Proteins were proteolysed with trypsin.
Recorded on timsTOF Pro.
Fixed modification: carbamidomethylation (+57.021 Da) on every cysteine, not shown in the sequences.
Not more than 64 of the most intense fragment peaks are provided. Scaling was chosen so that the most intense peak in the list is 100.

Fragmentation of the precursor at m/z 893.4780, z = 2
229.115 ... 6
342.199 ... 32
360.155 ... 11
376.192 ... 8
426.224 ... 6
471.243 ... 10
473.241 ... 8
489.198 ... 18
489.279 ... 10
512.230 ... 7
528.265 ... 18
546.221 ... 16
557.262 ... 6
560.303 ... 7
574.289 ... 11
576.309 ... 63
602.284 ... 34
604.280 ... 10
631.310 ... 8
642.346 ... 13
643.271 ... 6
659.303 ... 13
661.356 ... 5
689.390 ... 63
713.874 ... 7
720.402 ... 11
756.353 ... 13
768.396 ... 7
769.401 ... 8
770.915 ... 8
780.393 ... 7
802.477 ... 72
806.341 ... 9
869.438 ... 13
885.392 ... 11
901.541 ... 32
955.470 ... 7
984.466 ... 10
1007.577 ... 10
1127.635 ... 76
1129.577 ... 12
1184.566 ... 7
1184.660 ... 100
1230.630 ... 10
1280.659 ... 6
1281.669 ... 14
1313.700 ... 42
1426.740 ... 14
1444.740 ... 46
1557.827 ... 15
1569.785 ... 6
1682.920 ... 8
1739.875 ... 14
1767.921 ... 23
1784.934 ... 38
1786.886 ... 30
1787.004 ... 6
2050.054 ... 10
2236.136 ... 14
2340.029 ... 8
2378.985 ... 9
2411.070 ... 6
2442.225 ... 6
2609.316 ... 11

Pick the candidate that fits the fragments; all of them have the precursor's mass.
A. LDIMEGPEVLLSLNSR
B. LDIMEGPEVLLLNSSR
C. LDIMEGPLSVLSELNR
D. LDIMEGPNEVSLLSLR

Result: A, LDIMEGPEVLLSLNSR. Matched b and y ions by option: 19 for A, 17 for B, 12 for C and 11 for D.

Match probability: 99%
Peak labels: {"229.115": "b2", "342.199": "b3", "360.155": "int DIM", "376.192": "y3", "473.241": "b4", "489.198": "int DIME", "489.279": "y4", "574.289": "a5", "576.309": "y5", "602.284": "b5", "631.310": "a6", "659.303": "b6", "689.390": "y6", "713.874": "y13-H2O++", "756.353": "b7", "802.477": "y7", "885.392": "b8", "901.541": "y8", "984.466": "b9", "1127.635": "y10", "1184.660": "y11", "1313.700": "y12", "1426.740": "y13-H2O", "1444.740": "y13", "1557.827": "y14"}